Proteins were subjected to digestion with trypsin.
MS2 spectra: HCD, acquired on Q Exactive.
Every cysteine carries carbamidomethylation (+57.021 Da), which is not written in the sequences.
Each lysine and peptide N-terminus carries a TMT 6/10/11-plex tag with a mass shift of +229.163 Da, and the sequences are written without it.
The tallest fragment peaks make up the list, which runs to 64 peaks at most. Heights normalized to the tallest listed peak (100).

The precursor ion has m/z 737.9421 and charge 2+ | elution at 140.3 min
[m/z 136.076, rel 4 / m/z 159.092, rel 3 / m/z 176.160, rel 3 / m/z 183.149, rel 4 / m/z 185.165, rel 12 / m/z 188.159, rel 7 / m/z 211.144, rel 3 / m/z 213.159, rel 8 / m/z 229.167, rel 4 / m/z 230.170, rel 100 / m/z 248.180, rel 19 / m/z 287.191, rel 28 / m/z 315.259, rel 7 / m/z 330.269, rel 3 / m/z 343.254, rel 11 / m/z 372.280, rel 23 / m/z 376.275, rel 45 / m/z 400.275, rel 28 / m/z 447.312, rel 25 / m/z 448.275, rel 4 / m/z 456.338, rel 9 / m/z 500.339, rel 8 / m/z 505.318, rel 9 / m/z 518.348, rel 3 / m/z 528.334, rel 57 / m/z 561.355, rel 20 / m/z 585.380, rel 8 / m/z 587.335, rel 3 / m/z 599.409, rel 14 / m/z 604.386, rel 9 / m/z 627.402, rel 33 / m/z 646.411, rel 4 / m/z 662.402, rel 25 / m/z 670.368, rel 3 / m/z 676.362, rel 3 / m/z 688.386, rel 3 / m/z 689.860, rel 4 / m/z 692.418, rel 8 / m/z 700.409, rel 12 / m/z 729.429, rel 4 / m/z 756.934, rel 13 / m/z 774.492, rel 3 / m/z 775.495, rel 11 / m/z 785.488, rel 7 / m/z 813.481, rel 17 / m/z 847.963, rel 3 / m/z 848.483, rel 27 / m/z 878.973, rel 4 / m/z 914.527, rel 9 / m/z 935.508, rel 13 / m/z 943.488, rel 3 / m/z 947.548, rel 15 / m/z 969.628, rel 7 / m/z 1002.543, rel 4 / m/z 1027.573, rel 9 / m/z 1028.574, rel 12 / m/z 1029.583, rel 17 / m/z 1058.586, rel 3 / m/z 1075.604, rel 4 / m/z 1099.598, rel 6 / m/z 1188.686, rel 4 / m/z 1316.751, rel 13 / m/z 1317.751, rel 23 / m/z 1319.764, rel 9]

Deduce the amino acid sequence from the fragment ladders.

Taking the precursor at m/z 737.9421 with its charge of 2+, we get a neutral mass of 1473.870 Da.

y series read C-terminus first; origin at water plus a proton (19.018):
y1 376.275: +357.257 = K(+229.16)
y2 447.312: +71.037 = A
y3 561.355: +114.043 = N
y4 662.402: +101.047 = T
y5 848.483: +186.081 = W
y6 947.548: +99.065 = V
y7 1075.604: +128.056 = Q
y8 1188.686: +113.082 = L/I
Last y ion to MH+: 286.19 = G with the terminal +229.16

b series, read from the N-terminus, starting from a proton (1.007):
b1 287.191: +286.184 = G with the terminal +229.16
b2 400.275: +113.084 = L/I
b3 528.334: +128.059 = Q
b4 627.402: +99.068 = V
b5 813.481: +186.079 = W
b6 914.527: +101.046 = T
b7 1028.574: +114.047 = N
b8 1099.598: +71.024 = A
Last b ion to MH+ minus water: 357.27 = K(+229.16)

The matched peptide is GIQVWTNAK, calculated mass 1473.871 Da. Telling L from I takes more than these masses.

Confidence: 99%
Matched peaks:
159.09 → imm. W
230.17 → whole tag
287.19 → b1
372.28 → a2
376.28 → y1
400.28 → b2
447.31 → y2
500.34 → a3
528.33 → b3
561.36 → y3
599.41 → a4
627.40 → b4
662.40 → y4
729.43 → precursor-NH3^2+
785.49 → a5
813.48 → b5
848.48 → y5
914.53 → b6
947.55 → y6
1028.57 → b7
1058.59 → y7-NH3
1075.60 → y7
1099.60 → b8
1188.69 → y8